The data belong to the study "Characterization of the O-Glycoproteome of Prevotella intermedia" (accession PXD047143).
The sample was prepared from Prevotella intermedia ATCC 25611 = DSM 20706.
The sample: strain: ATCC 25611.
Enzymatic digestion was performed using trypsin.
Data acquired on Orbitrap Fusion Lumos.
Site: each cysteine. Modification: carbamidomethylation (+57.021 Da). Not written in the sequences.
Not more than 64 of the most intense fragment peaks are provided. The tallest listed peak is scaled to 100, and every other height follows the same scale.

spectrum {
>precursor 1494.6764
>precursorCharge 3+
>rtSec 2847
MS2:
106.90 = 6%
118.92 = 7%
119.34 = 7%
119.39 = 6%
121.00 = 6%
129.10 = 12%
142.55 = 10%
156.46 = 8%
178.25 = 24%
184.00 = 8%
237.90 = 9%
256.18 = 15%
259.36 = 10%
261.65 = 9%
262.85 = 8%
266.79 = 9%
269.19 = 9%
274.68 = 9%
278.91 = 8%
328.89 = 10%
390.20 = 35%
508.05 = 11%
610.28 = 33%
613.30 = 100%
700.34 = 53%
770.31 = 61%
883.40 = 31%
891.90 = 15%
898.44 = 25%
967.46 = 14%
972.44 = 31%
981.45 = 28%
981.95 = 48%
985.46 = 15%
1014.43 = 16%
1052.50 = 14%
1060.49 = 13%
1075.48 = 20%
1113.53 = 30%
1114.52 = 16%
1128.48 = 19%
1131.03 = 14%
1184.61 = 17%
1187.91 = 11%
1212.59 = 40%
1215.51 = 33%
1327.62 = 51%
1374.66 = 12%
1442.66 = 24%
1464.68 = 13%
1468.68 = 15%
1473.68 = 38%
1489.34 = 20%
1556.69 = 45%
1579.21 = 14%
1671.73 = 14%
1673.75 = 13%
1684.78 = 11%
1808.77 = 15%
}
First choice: RVGANDSPTSQVDNDNKYWITQGQAM[+15.9949]FNLSNMLCGYNEK (confidence 0.99)
Modifications: oxidation on M26; Theoretical neutral mass: 4481.0111 Da; Precursor mass error: -0.8 ppm; Matched intensity: 60%; Bonds covered: 17 of 38; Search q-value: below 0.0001; From protein: Cell envelope biogenesis protein OmpA (CLI71_03595, A0A2A6EGI4); Protein's organism: Prevotella intermedia; Observed mass: 4481.007 Da; Residues whose order the peaks leave open: R1-V2, G3-D6, P8-T9, S10-Q11, N14-D15, N16-Y18, W19-I20, T21-L29, G35-Y36, N37-K39
Fragment annotation:
- 390.20: y3
- 610.28: y5
- 770.31: y6
- 883.40: y7
- 1014.43: y8
- 1128.48: y9
- 1215.51: y10
- 256.18: b2
- 613.30: b6
- 700.34: b7
- 898.44: b9
- 1113.53: b11
- 1212.59: b12
- 1327.62: b13
- 1556.69: b15
- 981.45: b18 2+
- 1131.03: b20 2+
- 129.10: y1-H2O
- 967.46: b10-H2O
- 972.44: b18-H2O 2+
- 981.95: b18 2+ M+1